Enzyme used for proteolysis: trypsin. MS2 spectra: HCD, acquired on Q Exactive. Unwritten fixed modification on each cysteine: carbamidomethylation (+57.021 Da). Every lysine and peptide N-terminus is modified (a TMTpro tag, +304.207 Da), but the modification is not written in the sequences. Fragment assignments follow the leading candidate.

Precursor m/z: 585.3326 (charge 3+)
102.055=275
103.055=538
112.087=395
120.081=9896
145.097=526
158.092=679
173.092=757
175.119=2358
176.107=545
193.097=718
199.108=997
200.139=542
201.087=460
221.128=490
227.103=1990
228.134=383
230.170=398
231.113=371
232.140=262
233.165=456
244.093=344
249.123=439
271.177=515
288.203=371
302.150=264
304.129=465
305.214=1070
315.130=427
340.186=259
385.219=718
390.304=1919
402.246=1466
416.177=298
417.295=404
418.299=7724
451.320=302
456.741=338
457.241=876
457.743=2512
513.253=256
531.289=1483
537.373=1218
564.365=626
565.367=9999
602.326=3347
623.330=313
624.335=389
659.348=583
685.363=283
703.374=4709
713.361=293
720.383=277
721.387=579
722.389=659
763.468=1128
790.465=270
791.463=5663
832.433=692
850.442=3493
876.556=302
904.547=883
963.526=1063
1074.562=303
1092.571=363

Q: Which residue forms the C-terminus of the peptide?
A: Residue: arginine (R).

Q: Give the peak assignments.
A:
- 175.119: y1
- 288.203: y2
- 402.246: y3
- 531.289: y4
- 602.326: y5
- 703.374: y6
- 850.442: y7
- 963.526: y8
- 1092.571: y9
- 418.299: b1
- 565.367: b2
- 791.463: b4
- 904.547: b5
- 158.092: y1-NH3
- 271.177: y2-NH3
- 385.219: y3-NH3
- 685.363: y6-H2O
- 832.433: y7-H2O
- 1074.562: y9-H2O
- 390.304: a1
- 537.373: a2
- 763.468: a4
- 876.556: a5
- 145.097: internal TA-CO
- 173.092: internal TA
- 199.108: internal PE-CO
- 200.139: internal NL-CO
- 201.087: internal AE
- 221.128: internal FT-CO
- 227.103: internal PE
- 228.134: internal NL
- 231.113: internal FT-H2O
- 244.093: internal EN
- 249.123: internal FT
- 315.130: internal AEN
- 340.186: internal PEL
- 416.177: internal TAEN
- 102.055: immonium E
- 112.087: immonium R-NH3
- 120.081: immonium F
- 305.214: whole tag

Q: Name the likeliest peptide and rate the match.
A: LFPELFTAENLR
Match probability: 99%
Alternatives: none close